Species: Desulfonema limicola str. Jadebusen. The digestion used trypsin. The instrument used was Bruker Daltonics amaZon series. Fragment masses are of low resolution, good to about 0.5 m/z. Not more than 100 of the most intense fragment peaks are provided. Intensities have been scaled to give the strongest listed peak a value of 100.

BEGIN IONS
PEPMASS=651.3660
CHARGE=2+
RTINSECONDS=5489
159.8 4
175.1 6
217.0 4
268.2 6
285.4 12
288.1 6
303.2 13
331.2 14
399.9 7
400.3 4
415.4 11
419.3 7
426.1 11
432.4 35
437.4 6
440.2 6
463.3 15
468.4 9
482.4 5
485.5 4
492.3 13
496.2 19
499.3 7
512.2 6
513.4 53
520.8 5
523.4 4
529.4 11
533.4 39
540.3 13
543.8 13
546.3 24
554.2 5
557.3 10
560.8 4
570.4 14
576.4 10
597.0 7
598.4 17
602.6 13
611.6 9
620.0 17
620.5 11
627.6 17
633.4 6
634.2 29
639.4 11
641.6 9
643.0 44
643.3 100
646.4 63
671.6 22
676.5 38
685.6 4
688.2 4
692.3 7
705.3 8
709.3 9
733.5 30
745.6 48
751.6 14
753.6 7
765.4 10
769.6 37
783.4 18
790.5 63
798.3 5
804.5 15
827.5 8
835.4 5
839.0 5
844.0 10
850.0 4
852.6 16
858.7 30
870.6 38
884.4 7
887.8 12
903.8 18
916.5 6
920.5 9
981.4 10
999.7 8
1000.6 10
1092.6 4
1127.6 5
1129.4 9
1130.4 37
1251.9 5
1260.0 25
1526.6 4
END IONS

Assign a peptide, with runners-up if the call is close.
SENILVITEQR (near certain, 99%)

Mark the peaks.
y3 432.4
y4 533.4
y5 646.4
y6 745.6
y7 858.7
b3 331.2
b5 557.3
b7 769.6
b8 870.6
b9 999.7
y2-H2O 285.4
b5-NH3 540.3
b7-H2O 751.6
b8-H2O 852.6
a5 529.4
a3 or y2 303.2
precursor-NH3++ 643.3

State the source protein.
Electron transfer flavoprotein subunit alpha (etfA3, A0A975GJN2), residues 2 to 12.